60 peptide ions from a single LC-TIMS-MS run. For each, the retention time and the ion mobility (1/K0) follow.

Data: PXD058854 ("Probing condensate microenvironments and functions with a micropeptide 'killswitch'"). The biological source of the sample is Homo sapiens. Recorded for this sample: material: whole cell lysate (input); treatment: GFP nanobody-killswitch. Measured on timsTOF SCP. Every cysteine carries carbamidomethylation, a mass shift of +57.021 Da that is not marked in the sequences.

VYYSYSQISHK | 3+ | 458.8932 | 20.7 min | 0.755
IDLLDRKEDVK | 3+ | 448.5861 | 23.1 min | 0.744
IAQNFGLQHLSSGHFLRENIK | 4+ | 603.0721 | 35.5 min | 0.868
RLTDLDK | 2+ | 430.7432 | 14.0 min | 0.792
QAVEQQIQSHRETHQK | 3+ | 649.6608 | 11.6 min | 0.885
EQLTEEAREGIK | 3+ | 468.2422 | 19.2 min | 0.789
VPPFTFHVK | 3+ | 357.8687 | 33.4 min | 0.689
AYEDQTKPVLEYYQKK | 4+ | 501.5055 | 25.0 min | 0.809
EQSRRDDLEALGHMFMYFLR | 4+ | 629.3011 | 59.8 min | 0.896
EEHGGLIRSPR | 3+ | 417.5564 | 14.0 min | 0.778
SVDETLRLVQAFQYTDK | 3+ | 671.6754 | 46.5 min | 0.899
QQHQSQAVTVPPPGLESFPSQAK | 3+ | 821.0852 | 34.9 min | 0.966
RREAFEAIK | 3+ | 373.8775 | 14.9 min | 0.741
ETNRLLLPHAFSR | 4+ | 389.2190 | 31.1 min | 0.753
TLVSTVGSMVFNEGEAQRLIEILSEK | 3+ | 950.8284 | 62.8 min | 1.052
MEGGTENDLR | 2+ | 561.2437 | 13.9 min | 0.890
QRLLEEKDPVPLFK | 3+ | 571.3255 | 35.2 min | 0.871
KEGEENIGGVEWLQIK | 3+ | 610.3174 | 41.7 min | 0.821
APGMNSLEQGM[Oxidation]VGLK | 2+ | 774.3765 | 39.1 min | 1.042
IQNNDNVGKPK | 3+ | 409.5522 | 10.9 min | 0.728
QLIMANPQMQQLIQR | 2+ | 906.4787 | 43.3 min | 1.116
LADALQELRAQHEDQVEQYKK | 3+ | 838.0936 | 28.7 min | 1.021
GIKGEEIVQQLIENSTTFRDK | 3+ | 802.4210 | 50.1 min | 1.030
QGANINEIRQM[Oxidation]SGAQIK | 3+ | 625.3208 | 29.7 min | 0.887
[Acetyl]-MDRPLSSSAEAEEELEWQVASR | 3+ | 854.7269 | 45.8 min | 1.093
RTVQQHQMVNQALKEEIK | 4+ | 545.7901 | 20.7 min | 0.862
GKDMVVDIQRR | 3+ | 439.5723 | 18.2 min | 0.758
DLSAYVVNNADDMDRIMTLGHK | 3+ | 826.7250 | 49.0 min | 1.059
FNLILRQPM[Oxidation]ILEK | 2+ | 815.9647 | 42.6 min | 1.144
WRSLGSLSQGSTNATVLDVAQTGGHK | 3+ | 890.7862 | 45.4 min | 1.107
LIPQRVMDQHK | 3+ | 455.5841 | 17.6 min | 0.747
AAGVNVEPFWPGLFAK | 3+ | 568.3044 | 56.5 min | 0.751
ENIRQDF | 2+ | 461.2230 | 20.6 min | 0.792
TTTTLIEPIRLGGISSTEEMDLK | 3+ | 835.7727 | 47.2 min | 1.089
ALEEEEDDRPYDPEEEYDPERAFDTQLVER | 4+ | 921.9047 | 41.1 min | 1.034
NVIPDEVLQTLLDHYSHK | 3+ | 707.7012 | 55.4 min | 0.890
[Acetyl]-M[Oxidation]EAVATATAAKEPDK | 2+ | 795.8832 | 21.4 min | 1.126
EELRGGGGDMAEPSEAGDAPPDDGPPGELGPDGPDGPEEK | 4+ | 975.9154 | 30.5 min | 0.880
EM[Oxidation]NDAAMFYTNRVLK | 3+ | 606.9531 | 34.2 min | 0.906
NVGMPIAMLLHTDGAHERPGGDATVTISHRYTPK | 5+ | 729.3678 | 39.8 min | 1.013
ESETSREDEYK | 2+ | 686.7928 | 11.0 min | 0.951
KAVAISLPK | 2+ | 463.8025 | 24.9 min | 0.817
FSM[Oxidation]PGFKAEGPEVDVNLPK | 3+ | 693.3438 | 44.3 min | 0.949
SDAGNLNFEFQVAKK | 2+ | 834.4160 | 34.0 min | 1.139
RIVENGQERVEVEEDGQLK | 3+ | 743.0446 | 21.3 min | 0.979
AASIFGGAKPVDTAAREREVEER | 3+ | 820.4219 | 25.4 min | 1.050
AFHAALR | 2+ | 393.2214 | 15.7 min | 0.753
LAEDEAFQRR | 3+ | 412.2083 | 17.0 min | 0.711
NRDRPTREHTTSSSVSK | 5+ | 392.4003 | 10.2 min | 0.723
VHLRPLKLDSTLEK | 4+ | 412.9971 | 27.3 min | 0.744
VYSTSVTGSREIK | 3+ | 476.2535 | 16.9 min | 0.835
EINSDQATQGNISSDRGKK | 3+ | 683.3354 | 12.2 min | 0.895
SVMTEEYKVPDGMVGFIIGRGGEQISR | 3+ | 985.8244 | 48.5 min | 1.187
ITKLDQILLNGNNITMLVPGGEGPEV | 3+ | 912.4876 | 59.3 min | 1.008
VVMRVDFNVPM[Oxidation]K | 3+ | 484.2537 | 34.0 min | 0.793
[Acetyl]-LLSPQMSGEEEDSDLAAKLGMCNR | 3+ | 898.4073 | 38.2 min | 1.002
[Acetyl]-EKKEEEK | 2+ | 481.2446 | 15.6 min | 0.824
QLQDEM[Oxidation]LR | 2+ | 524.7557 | 24.4 min | 0.866
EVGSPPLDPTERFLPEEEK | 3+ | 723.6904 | 38.5 min | 0.927
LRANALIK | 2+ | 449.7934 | 19.2 min | 0.835